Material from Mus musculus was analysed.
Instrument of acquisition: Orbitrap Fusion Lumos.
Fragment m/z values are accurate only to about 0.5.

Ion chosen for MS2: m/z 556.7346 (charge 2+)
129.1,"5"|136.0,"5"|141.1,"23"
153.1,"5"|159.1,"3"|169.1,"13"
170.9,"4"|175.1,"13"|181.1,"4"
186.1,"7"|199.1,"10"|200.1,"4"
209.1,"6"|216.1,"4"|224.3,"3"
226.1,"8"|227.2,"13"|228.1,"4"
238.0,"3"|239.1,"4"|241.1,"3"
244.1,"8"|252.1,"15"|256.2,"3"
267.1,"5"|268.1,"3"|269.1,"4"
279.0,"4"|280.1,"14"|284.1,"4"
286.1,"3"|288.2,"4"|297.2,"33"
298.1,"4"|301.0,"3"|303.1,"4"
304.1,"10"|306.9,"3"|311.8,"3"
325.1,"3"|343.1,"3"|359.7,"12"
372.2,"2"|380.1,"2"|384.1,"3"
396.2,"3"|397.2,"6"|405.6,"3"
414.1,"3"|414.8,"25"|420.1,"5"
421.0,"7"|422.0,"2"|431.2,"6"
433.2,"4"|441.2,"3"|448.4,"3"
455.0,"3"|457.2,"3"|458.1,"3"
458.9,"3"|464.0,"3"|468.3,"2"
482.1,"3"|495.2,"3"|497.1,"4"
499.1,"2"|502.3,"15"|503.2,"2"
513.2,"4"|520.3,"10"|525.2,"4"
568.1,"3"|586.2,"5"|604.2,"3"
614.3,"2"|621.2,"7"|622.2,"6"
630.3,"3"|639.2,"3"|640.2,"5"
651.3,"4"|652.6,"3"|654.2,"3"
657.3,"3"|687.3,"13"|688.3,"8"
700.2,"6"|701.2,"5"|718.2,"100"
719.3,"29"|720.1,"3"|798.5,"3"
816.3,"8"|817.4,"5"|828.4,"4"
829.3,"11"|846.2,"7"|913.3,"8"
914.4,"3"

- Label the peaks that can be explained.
  175.1 = y1; 304.1 = y2; 433.2 = y3; 520.3 = y4; 621.2 = y5; 718.2 = y6; 359.7 = y6(2+); 267.1 = b2; 502.3 = y4-18; 828.4 = y7-18; 829.3 = y7-17; 414.8 = y7-18(2+); 169.1 = b2-98; 297.2 = b3-98; 495.2 = b5-98; 239.1 = a2; 719.3 = y6 M+1

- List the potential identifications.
  S[Phospho]VQPTSEER
Confidence: 99%